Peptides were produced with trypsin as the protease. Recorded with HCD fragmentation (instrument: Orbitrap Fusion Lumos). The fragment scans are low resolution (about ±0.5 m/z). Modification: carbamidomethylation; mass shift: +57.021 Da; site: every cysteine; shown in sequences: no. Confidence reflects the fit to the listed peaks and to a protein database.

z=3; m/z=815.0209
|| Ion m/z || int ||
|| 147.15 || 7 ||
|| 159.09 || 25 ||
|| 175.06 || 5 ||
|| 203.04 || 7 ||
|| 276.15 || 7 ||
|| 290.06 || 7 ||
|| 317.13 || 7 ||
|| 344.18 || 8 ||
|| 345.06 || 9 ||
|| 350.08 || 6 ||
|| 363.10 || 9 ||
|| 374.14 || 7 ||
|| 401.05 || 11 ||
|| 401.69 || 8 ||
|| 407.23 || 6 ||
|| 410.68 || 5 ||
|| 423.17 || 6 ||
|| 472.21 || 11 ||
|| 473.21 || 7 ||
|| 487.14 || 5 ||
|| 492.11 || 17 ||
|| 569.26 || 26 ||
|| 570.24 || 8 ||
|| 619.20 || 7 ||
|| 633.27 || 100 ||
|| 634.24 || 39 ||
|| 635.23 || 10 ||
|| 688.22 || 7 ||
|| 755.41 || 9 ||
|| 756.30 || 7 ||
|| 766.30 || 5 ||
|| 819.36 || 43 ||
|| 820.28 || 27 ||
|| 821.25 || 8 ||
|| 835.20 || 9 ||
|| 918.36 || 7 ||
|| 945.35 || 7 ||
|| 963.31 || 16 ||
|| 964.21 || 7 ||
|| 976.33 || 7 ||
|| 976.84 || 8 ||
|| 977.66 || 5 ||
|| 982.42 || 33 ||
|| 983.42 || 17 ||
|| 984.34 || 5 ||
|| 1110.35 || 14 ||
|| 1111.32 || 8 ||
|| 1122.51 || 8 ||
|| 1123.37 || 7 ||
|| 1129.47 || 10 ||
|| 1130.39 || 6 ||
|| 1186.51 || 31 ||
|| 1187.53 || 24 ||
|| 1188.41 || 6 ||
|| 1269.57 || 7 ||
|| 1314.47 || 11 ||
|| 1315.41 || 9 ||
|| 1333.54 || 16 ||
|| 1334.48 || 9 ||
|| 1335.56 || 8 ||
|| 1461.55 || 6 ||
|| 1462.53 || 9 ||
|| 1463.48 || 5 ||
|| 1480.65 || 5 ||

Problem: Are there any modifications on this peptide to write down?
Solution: Yes, namely oxidation on M7 and oxidation on M17.

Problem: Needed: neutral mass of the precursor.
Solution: 2442.041 Da, found by subtracting 1.00728 from the m/z and multiplying the difference by 3.

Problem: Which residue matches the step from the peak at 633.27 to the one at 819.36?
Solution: Peak-to-peak difference 186.09; matches tryptophan (W), residue mass 186.08.

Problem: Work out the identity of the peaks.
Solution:
- 147.15: y1
- 407.23: y3
- 633.27: y5
- 317.13: y5++
- 819.36: y6
- 982.42: y7
- 1129.47: y8
- 1186.51: y9
- 1333.54: y10
- 1480.65: y11
- 976.33: y15++
- 203.04: b2
- 363.10: b3
- 492.11: b4
- 688.22: b6
- 835.20: b7
- 963.31: b8
- 1110.35: b9
- 1314.47: b11
- 1461.55: b12
- 345.06: b3-H2O
- 175.06: a2
- 159.09: immonium W
- 634.24: y5 isotope
- 820.28: y6 isotope
- 964.21: b8 isotope
- 983.42: y7 isotope
- 1111.32: b9 isotope
- 1130.39: y8 isotope
- 1187.53: y9 isotope
- 1315.41: b11 isotope
- 1334.48: y10 isotope

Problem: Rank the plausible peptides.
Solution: DSCEPVM(ox)QFFGFYWPEM(ox)LK (99%)

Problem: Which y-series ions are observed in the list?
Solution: y1, y3, y5, y6, y7, y8, y9, y10, y11 and y15.

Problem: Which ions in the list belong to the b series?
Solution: b2, b3, b4, b6, b7, b8, b9, b11 and b12.